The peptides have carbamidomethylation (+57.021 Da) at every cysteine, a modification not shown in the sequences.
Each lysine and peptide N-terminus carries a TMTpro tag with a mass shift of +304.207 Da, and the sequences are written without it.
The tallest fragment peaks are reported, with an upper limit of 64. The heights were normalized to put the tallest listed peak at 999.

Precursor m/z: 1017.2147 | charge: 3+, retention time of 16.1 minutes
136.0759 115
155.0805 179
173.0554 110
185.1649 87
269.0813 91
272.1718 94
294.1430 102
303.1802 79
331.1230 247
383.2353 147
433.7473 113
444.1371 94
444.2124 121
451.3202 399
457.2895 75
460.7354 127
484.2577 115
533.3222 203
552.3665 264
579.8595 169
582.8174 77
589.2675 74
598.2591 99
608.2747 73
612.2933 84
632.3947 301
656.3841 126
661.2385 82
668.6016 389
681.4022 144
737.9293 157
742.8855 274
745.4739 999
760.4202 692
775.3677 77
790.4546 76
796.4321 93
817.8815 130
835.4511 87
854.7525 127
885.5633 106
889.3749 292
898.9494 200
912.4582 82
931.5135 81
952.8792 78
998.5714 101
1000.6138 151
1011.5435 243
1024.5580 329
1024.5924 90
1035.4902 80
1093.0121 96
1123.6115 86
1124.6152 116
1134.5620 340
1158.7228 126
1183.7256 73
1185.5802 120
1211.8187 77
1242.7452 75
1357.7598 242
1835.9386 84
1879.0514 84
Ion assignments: 451.3202 [y1+], 552.3665 [y2+], 681.4022 [y3+], 796.4321 [y4+], 1024.5580 [y6+], 1123.6115 [y7+], 533.3222 [b2+], 632.3947 [b3+], 745.4739 [b4+], 1242.7452 [b9+], 1011.5435 [prec-NH3+++], 331.1230 [TDN internal], 612.2933 [PALTDN internal], 136.0759 [imm. Y], 1124.6152 [y7+ isotope]
Candidates, best first: {"VEVLPALTDNYMYLVIDDETK": "very strong"}
Mods: only the fixed ones; Chemical formula: C126[13C]14H223N25[15N]4O43S; Calculated mass: 3048.6226 Da; Species: Homo sapiens; Neutral mass: 3048.622 Da; Order taken from the database: V1-E2, P5-D9, N10-L14, I16-D17

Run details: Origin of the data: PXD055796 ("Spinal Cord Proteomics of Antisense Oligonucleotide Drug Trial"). The sample derives from Homo sapiens. Conditions of this sample: run type: fraction series; material: spinal cord tissue; extract: high-pH reversed-phase peptide fraction; fraction: 05. Protein digestion was performed with trypsin. The fragmentation method was HCD, and the measurements were made on Orbitrap Astral.